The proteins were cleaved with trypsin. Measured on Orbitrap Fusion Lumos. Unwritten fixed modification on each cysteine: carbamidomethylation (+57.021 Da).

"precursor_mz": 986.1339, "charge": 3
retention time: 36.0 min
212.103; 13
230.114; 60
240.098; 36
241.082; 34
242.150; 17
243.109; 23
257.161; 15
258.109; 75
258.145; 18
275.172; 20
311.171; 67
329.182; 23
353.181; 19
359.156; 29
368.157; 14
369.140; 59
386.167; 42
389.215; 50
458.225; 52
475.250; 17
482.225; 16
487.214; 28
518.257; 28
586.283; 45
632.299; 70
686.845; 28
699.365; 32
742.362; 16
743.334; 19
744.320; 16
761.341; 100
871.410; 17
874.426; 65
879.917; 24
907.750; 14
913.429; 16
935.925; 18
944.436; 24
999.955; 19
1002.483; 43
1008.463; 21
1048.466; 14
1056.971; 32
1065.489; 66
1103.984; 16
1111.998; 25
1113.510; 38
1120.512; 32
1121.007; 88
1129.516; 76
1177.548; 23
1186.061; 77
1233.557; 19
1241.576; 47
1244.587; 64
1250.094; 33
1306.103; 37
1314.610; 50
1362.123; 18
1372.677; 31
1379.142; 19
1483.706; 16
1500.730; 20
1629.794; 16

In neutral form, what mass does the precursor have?
(m/z − 1.00728) × 3 = 2955.380 Da.

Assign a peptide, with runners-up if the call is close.
VTQEQIQNQEEEQKNQQIENENQK
Est. probability: 99%

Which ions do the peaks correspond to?
internal-TQ-18 (212.10); internal-TQ (230.11); internal-QE-18 (240.10); internal-QI (242.15); internal-QN (243.11); y2-18 (257.16); internal-QE (258.11); y2-17 (258.15); y2 (275.17); b3-18 (311.17); b3 (329.18); internal-TQE (359.16); internal-QEQ-18 (368.16); internal-QEQ (386.17); y3 (389.22); b4 (458.23); internal-TQEQ (487.21); y4 (518.26); b5 (586.28); y5 (632.30); y11^2+ (686.85); b6 (699.37); y12-17^2+ (742.36); y6-18 (743.33); y6-17 (744.32); y6 (761.34); y14-17^2+ (871.41); y7 (874.43); y14^2+ (879.92); y15-17^2+ (935.93); y15^2+ (944.44); y16-17^2+ (999.96); y8 (1002.48); y16^2+ (1008.46); y17-17^2+ (1056.97); y17^2+ (1065.49); y9-17 (1113.51); y18-18^2+ (1120.51); y18-17^2+ (1121.01); y18^2+ (1129.52); y19-17^2+ (1177.55); y19^2+ (1186.06); y20-17^2+ (1241.58); y10 (1244.59); y20^2+ (1250.09); y21-17^2+ (1306.10); y21^2+ (1314.61); y11 (1372.68); y12-17 (1483.71); y12 (1500.73); y13 (1629.79)